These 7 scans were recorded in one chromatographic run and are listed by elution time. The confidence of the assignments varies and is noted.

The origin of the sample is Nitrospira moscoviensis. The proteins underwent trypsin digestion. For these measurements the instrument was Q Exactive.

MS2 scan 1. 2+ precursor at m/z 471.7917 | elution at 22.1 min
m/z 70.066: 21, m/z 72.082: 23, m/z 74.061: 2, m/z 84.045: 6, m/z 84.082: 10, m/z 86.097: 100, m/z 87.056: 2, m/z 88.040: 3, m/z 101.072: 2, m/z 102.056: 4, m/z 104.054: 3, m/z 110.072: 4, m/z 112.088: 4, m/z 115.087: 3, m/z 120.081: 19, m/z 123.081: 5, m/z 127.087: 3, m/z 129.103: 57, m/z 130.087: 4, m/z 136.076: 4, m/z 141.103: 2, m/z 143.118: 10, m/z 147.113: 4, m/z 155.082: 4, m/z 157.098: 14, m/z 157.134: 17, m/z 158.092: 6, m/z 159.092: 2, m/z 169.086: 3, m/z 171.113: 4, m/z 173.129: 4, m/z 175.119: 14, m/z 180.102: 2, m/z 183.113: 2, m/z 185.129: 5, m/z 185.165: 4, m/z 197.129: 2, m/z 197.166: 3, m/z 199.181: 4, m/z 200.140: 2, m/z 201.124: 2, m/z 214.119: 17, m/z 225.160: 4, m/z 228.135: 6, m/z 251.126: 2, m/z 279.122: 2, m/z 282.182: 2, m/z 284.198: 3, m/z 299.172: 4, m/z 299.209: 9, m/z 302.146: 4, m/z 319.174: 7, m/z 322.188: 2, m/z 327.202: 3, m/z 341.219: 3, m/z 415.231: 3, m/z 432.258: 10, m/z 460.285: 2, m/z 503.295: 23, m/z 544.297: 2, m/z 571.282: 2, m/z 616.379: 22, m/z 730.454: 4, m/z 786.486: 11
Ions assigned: 72.08 imm V | 86.10 imm L/I | 112.09 imm R-NH3 | 129.10 a2 | 143.12 int. GL-CO | 157.10 b2 | 157.13 int. LA-CO | 158.09 y1-NH3 | 171.11 int. GL | 175.12 y1 | 185.13 int. LA | 214.12 b3 | 284.20 int. GLL | 299.21 a4 | 302.15 y3-NH3 | 319.17 y3 | 327.20 b4 | 415.23 y4-NH3 | 432.26 y4 | 503.30 y5 | 616.38 y6 | 786.49 y8
Top candidate: GVGLLAIGSR
Probability correct: 99%
Order not shown by the fragments: G1-V2, G8-S9

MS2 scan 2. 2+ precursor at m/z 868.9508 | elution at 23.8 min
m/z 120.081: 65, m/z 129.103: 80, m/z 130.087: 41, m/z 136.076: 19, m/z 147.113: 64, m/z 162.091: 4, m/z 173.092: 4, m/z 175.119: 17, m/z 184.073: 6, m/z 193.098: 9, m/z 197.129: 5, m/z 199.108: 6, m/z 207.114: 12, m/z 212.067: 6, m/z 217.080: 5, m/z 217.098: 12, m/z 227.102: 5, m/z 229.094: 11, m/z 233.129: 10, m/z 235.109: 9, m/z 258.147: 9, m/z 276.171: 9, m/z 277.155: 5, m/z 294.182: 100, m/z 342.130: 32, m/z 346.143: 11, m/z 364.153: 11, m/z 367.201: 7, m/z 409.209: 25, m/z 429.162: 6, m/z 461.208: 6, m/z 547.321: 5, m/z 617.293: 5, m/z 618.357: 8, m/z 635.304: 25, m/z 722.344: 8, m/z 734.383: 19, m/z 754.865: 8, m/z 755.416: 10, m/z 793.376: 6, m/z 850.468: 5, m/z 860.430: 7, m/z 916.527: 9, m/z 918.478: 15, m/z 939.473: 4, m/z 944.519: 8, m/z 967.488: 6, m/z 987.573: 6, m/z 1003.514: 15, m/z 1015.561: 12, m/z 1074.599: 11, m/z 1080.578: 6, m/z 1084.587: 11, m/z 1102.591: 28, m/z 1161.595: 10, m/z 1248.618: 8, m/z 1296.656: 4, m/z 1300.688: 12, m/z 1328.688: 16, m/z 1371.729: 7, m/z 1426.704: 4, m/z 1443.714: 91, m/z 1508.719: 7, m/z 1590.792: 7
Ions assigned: 120.08 imm F | 129.10 y1-H2O | 130.09 y1-NH3 | 147.11 y1 | 199.11 int. PE-CO | 207.11 a2 | 217.10 b2-H2O | 227.10 int. PE | 235.11 b2 | 276.17 y2-H2O | 277.16 y2-NH3 | 294.18 y2 | 342.13 int. PED | 346.14 b3-H2O | 364.15 b3 | 409.21 y3 | 429.16 int. SPED | 617.29 y5-H2O | 635.30 y5 | 722.34 y6 | 734.38 b6 | 793.38 y7 | 860.43 parent-NH3 2+ | 916.53 a8 | 944.52 b8 | 1003.51 y9 | 1015.56 b9 | 1074.60 a10 | 1084.59 b10-H2O | 1102.59 b10 | 1300.69 a12 | 1328.69 b12 | 1443.71 b13 | 1590.79 b14
Top candidate: FSELTRPIASPEDFK
Probability correct: 99%
Order not shown by the fragments: F1-S2, L4-R6, P7-I8, P11-E12
Further peaks fit a co-eluting peptide: NNPYSGWYHAATTVR/2 at m/z 868.91, with 175.12 y1 | 229.09 b2 | 547.32 y5 | 618.36 y6 | 755.42 y7 | 918.48 y8 | 1248.62 y11

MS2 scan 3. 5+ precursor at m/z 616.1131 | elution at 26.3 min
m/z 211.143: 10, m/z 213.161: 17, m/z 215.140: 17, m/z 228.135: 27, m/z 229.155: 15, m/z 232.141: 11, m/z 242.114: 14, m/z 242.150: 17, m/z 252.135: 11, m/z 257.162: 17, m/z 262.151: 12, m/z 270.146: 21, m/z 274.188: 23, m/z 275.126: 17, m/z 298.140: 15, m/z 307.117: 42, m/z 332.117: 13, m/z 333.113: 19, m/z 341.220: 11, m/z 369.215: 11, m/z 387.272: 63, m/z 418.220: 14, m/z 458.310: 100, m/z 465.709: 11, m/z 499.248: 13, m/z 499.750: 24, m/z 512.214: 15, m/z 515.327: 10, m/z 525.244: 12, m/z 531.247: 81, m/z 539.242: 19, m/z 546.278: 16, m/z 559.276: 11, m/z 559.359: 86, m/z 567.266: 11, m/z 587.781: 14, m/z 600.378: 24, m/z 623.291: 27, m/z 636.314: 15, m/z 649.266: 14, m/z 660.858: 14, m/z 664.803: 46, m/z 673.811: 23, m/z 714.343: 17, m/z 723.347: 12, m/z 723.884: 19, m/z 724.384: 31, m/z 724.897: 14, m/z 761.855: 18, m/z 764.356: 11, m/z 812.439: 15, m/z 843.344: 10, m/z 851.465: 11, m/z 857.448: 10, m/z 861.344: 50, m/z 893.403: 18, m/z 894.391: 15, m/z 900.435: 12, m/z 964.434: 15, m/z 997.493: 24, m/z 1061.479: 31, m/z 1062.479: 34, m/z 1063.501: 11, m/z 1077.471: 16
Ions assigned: 252.14 int. PAT-H2O | 257.16 y2-NH3 | 270.15 int. PAT | 274.19 y2 | 369.22 int. PATV | 387.27 y3 | 458.31 y4 | 465.71 b8 2+ | 539.24 b9 2+ | 559.36 y5 | 623.29 b11 2+ | 660.86 y12 2+ | 664.80 b12-H2O 2+ | 673.81 b12 2+ | 714.34 b13-H2O 2+ | 723.35 b13 2+ | 857.45 y16-NH3 2+ | 1077.47 b9
Top candidate: GDFTTHRDFPATVVPDHHSTADITALVR
Probability correct: 90%
Order not shown by the fragments: G1-D8, P10-A11, V14-D16, H17-I23, V27-R28

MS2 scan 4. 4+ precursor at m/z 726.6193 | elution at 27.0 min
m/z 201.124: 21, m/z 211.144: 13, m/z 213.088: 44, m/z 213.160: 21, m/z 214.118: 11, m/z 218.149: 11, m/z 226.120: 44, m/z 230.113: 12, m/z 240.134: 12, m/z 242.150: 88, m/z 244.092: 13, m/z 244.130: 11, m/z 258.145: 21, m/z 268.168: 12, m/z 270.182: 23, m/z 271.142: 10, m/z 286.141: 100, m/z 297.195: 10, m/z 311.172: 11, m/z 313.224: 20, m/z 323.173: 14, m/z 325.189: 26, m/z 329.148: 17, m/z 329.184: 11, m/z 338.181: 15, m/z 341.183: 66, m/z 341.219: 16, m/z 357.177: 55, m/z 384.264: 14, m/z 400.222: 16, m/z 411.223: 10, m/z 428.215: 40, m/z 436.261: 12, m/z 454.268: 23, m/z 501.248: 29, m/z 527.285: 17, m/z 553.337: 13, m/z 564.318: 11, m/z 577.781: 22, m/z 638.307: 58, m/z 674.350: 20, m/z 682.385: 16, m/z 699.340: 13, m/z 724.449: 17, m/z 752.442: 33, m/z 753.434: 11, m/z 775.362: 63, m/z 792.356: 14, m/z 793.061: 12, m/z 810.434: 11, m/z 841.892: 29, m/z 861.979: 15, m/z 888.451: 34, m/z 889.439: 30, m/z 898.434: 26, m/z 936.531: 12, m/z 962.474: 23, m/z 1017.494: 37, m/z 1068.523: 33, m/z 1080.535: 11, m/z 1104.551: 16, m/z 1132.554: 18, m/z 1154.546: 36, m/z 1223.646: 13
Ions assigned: 213.09 int. PD | 213.16 int. VL | 226.12 int. GAP | 242.15 int. VAA | 244.13 int. DK | 258.15 a3 | 270.18 int. VLG | 286.14 b3 | 329.18 a4 | 338.18 y2 | 341.18 int. PDK | 341.22 int. VAAV | 357.18 b4 | 400.22 a5 | 428.22 b5 | 454.27 int. PDKI | 501.25 y3 | 527.29 b6 | 553.34 int. PDKIV | 577.78 y8 2+ | 638.31 y4 | 775.36 y5 | 792.36 y12 2+ | 793.06 y20 3+ | 841.89 y13 2+ | 888.45 y6 | 889.44 y14-H2O 2+ | 898.43 y14 2+ | 962.47 y15 2+ | 1017.49 y7 | 1068.52 y17 2+ | 1132.55 y19 2+ | 1154.55 y8
Top candidate: ADVAAVLGAPDKIVEANDHEIHHYYR
Probability correct: 99%
Order not shown by the fragments: A1-V3, G8-A9, P10-D11, E15-D18, Y25-R26

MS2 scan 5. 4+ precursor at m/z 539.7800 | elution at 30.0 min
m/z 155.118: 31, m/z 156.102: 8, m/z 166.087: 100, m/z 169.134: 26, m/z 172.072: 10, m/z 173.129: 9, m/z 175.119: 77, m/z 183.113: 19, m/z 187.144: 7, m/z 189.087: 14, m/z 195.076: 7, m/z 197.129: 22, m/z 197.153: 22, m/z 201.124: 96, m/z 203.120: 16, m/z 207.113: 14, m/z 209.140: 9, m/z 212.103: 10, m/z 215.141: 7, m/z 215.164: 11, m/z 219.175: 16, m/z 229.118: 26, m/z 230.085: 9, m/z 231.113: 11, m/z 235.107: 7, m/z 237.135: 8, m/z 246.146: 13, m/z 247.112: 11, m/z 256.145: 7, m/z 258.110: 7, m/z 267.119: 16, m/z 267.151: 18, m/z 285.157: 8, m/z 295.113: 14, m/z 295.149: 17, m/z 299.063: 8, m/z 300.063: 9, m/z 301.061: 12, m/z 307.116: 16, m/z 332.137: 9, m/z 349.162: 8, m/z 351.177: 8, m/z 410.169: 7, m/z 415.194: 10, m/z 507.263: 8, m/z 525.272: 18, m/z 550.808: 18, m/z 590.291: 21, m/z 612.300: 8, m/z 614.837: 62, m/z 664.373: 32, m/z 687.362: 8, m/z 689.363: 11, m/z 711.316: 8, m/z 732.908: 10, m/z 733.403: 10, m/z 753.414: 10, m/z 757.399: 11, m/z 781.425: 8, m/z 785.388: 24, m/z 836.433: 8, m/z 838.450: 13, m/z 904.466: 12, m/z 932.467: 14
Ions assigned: 175.12 y1 | 183.11 b2-CH4SO | 247.11 b2 | 349.16 int. PNH | 351.18 int. NHV | 415.19 b7 2+ | 550.81 y8 2+ | 614.84 y10 2+ | 664.37 y11 2+ | 687.36 y5-NH3 | 732.91 y12 2+ | 733.40 y12 2+ isotope | 838.45 y14 2+
Top candidate: VM[Oxidation]FSPNHVGAPWLEMIRR
Probability correct: 90%
Order not shown by the fragments: V1-M2, F3-S4, P5-N6, G9-A10, P11-R17

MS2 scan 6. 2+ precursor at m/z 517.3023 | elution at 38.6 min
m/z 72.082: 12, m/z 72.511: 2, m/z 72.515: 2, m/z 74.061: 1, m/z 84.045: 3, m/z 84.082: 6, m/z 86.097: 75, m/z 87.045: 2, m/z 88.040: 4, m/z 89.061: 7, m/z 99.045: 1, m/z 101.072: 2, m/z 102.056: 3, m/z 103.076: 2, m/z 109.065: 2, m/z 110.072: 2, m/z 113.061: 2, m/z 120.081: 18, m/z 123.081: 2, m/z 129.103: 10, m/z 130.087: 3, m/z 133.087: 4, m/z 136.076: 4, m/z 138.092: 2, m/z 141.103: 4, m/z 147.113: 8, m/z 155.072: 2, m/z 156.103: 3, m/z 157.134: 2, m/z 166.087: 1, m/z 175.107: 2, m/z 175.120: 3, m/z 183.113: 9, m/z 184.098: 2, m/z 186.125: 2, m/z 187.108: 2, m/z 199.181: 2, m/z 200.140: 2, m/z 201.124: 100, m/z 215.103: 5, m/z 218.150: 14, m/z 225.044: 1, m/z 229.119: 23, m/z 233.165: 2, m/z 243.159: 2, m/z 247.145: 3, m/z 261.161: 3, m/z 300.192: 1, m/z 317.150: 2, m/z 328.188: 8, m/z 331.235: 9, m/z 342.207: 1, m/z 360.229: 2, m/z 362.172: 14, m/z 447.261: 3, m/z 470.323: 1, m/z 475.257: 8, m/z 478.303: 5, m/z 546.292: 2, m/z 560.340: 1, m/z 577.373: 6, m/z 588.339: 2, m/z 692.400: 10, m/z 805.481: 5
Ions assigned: 72.08 imm V | 84.08 imm K-NH3 | 86.10 imm L/I | 88.04 a1 | 120.08 imm F | 129.10 y1-H2O | 130.09 y1-NH3 | 147.11 y1 | 187.11 int. DV-CO | 200.14 y2-H2O | 201.12 a2 | 215.10 int. DV | 218.15 y2 | 229.12 b2 | 233.17 int. FL-CO | 247.15 int. VF | 261.16 int. FL | 328.19 int. LDV | 331.24 y3 | 342.21 b3 | 360.23 int. VFL | 362.17 int. DVF | 475.26 int. LDVF | 478.30 y4 | 560.34 y5-NH3 | 577.37 y5 | 692.40 y6 | 805.48 y7
Top candidate: DLLDVFLAK
Probability correct: 99%
Order not shown by the fragments: D1-L2

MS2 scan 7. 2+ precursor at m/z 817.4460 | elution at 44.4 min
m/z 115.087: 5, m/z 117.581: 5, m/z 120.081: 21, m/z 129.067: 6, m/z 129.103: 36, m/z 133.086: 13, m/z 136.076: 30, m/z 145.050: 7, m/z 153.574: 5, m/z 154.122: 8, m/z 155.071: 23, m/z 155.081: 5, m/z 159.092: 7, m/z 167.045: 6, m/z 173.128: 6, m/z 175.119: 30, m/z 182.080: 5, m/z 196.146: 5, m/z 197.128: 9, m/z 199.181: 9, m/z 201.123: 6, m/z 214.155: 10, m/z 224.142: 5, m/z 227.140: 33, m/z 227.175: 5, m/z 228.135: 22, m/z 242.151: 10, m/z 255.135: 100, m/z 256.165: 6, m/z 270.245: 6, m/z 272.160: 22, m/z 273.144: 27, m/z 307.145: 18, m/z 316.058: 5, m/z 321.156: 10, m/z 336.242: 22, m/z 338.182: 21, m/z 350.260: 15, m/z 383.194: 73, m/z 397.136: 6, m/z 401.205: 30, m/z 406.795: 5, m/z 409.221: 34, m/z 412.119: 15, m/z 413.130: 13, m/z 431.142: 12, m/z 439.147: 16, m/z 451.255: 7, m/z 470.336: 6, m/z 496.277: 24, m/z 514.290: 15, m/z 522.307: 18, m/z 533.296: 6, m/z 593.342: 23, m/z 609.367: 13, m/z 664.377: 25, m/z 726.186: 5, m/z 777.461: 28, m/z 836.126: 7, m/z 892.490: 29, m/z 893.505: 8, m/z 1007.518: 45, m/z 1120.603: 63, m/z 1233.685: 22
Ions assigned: 129.10 y1-H2O | 155.08 b2-H2O | 272.16 b3 | 383.19 b4-H2O | 401.21 b4 | 496.28 b5-H2O | 514.29 b5 | 1120.60 y10 | 1233.69 y11
Top candidate: ATVELKSEAQMVTVK
Probability correct: 60%